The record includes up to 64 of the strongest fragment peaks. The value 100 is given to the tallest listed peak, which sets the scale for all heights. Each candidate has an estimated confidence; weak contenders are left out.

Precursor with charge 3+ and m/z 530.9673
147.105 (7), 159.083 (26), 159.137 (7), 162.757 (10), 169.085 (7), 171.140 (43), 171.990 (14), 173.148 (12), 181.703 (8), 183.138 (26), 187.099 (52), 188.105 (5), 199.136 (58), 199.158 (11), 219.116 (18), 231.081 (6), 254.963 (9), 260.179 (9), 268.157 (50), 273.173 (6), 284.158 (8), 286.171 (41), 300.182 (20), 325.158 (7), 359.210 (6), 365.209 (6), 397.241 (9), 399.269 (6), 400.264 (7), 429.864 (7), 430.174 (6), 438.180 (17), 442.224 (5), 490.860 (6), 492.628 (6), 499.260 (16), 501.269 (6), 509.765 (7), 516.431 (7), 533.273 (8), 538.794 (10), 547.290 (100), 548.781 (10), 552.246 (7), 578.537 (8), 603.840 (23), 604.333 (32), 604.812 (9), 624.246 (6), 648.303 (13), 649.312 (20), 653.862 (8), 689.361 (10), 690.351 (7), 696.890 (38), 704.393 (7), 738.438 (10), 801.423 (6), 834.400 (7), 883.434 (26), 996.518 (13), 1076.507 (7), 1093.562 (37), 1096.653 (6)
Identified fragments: 689.361 (y5), 883.434 (y7), 442.224 (y7(2+)), 996.518 (y8), 1093.562 (y9), 547.290 (y9(2+)), 603.840 (y10(2+)), 696.890 (y12(2+)), 286.171 (b3), 397.241 (int. SVLP), 648.303 (int. PIGHQD)
Best candidate: VVSVLPIGHQDWLK - 0.99
Chemical formula: C75H119N19O19 | Precursor mass error: -8.1 ppm | Matched intensity: 31% | Cleavages seen: 7 of 13 | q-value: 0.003 | Neutral mass: 1589.880 Da

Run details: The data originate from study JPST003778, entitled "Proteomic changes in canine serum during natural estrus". Experimental condition: organism: Canis lupus familiaris; material: serum. The proteins had been digested by trypsin.